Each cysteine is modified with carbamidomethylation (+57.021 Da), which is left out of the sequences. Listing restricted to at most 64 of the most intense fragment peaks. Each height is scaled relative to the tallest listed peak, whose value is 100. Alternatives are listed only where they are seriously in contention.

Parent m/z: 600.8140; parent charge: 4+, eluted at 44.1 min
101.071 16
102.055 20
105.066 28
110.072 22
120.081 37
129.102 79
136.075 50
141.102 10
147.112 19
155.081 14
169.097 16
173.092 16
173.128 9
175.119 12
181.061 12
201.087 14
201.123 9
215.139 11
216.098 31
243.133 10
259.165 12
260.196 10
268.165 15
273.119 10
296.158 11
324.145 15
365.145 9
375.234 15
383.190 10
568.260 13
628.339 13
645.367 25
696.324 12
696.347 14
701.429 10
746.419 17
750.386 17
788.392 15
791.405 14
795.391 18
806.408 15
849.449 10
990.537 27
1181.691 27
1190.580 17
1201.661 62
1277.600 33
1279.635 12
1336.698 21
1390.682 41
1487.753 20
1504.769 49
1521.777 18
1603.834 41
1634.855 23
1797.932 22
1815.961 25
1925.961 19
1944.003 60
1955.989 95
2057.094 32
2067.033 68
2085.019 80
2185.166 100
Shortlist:
#1 SQGAIQGRPPYAASAEEVAKELK, fairly confident, 90%
PTMs: none
Elemental formula: C104H170N30O35
Calculated mass: 2399.2445 Da
Share of listed intensity explained: 30%
Cleavages seen: 7 of 22
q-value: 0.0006
Source protein: Constitutive coactivator of PPAR-gamma-like protein 1 (FAM120A, Q6A0A9)
Position in protein: 1008-1030
Precursor neutral mass: 2399.227 Da
Peak annotations: 147.112 -> y1; 260.196 -> y2; 1815.961 -> y17; 1944.003 -> y18; 2057.094 -> y19; 2185.166 -> y21; 216.098 -> b2; 273.119 -> b3; 129.102 -> y1-H2O; 696.347 -> y13-NH3²⁺; 1797.932 -> y17-H2O; 101.071 -> imm(Q); 102.055 -> imm(E); 136.075 -> imm(Y)
Likely co-fragmented peptide: HWPFQVVNDGDKPKVQVNYK, 4+, precursor 600.31. Ions: 324.145 -> b2; 696.324 -> b5; 795.391 -> b6; 1504.769 -> y13; 1603.834 -> y14

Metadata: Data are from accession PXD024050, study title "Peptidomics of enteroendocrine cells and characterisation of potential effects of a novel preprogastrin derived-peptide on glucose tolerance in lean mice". The specimen is from Mus musculus. Digestion protease: trypsin. For these measurements the instrument was Q Exactive.